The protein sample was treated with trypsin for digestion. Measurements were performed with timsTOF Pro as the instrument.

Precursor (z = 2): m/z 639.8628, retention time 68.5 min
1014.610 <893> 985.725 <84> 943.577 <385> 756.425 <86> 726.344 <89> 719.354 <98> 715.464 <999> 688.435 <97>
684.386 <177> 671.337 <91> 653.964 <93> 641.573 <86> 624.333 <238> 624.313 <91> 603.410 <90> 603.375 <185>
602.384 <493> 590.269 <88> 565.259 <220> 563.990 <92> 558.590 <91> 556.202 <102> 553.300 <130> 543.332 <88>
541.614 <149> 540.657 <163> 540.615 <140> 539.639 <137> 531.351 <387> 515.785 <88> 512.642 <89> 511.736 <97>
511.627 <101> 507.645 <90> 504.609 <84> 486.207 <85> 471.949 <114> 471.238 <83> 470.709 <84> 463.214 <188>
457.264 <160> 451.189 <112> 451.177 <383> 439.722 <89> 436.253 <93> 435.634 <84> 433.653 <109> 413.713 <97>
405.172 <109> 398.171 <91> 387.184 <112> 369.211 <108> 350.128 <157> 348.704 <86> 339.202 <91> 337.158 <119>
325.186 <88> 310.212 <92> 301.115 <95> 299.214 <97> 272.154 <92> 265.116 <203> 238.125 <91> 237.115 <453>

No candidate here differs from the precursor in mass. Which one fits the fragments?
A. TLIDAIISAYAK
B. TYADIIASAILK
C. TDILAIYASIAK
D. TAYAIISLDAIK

Candidate B: TYADIIASAILK. b and y ions with a match: 0 for A, 7 for B, 0 for C and 1 for D.

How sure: confident
Interpreted peaks:
715.464  y7
1014.610  y10
602.384  y6
531.351  y5
943.577  y9
451.177  b4
265.116  b2
463.214  internal YADI